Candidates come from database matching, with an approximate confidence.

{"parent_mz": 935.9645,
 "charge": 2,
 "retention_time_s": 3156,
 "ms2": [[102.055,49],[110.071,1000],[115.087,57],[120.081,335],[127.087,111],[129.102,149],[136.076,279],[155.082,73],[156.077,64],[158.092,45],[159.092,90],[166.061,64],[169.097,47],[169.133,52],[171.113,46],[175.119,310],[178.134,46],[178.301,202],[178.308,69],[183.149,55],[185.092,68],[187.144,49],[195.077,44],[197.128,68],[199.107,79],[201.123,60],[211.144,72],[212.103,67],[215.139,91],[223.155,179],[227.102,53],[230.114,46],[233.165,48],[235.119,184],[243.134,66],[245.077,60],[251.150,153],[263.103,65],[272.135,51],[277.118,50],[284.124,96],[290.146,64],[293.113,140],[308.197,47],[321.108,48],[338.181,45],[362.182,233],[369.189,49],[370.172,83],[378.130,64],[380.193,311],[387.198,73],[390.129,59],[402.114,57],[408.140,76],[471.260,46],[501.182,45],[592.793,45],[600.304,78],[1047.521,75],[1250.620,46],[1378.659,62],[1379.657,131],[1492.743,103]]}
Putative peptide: ELHIEEFESSLGLPN[+0.9840]R [70%] or anything else [30%]
Annotation:
175.119	y1
290.146	y2
387.198	y3
1378.659	y12
243.134	b2
380.193	b3
158.092	y1-NH3
272.135	y2-H2O
369.189	y3-H2O
370.172	y3-NH3
362.182	b3-H2O
102.055	a1
215.139	a2
171.113	LG internal
183.149	LP-CO internal
201.123	SL internal
211.144	LP internal
223.155	LH-CO internal
251.150	LH internal
277.118	EF internal
110.071	immonium H
120.081	immonium F

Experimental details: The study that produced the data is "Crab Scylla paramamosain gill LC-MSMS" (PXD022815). Taxonomy: Scylla paramamosain. Proteins were cut into peptides with trypsin. Instrument: Orbitrap Fusion Lumos, HCD.